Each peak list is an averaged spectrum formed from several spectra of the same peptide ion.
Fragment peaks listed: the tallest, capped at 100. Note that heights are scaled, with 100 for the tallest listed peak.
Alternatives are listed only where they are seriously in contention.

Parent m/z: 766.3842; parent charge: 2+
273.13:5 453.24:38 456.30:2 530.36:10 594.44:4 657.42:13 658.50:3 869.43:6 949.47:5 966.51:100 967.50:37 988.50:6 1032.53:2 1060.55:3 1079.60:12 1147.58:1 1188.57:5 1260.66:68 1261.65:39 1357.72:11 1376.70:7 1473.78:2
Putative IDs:
1) RDPNQTEFAQAVR (fairly confident, 90%)
Chemical formula: C64H102N22O22
Monoisotopic mass: 1530.7539 Da
Backbone bonds with an ion: 4 of 12
Protein: NADP-specific glutamate dehydrogenase (gdhA, P00370)
Position in protein: 17-29
Species: Escherichia coli
Peak annotations: 456.30: y4-17, 530.36: b9(2+), 988.50: b8, 1032.53: y9-17, 1260.66: y11, 1261.65: y11 13C, 1357.72: b12

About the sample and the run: The material is from Escherichia coli. Fragmentation was done with HCD. Fragment masses are of low resolution, good to about 0.5 m/z.